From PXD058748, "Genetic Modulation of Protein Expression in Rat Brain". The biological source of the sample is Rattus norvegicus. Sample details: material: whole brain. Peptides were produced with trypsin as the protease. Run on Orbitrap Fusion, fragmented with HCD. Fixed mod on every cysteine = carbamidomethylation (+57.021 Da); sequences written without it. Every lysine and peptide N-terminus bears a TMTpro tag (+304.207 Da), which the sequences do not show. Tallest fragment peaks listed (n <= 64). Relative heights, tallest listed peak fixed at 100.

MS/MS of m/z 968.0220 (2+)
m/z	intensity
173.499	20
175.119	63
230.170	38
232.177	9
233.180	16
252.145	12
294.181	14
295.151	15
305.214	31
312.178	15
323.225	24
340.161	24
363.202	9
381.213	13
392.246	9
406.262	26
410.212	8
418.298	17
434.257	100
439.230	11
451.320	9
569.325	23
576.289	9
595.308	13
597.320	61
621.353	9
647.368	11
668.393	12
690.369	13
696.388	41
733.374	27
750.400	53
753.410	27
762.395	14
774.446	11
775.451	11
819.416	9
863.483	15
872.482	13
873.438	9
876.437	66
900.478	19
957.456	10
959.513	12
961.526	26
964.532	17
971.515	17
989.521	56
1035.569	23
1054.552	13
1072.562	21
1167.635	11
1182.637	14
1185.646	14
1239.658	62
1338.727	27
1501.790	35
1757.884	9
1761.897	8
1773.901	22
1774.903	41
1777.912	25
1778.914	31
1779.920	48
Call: EYVGFATLPNQVHR (99%)
PTMs: only the fixed ones
Chemical formula: C82[13C]7H136N22[15N]2O24
Calculated monoisotopic mass: 1934.0335 Da
Precursor error: -2.1 ppm
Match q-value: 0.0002
Protein: Septin-4 (Septin4, A0A096MJN4)
Position in protein: 104-117
Species: Rattus norvegicus
Measured neutral mass: 1934.029 Da
Order not shown by the fragments: P9-V12
Ion assignments: 175.119 y1, 295.151 y2-NH3, 305.214 cleaved tag, 312.178 y2, 340.161 internal PNQ, 406.262 a1, 434.257 b1, 439.230 internal PNQV, 569.325 a2, 576.289 internal PNQVH, 597.320 b2, 668.393 a3, 696.388 b3, 733.374 y6-NH3, 750.400 y6, 753.410 b4, 863.483 y7, 872.482 a5, 900.478 b5, 959.513 precursor-NH3 2+, 964.532 y8, 971.515 b6, 1035.569 y9, 1054.552 b7-H2O, 1072.562 b7, 1167.635 b8-H2O, 1182.637 y10, 1185.646 b8, 1239.658 y11, 1338.727 y12, 1501.790 y13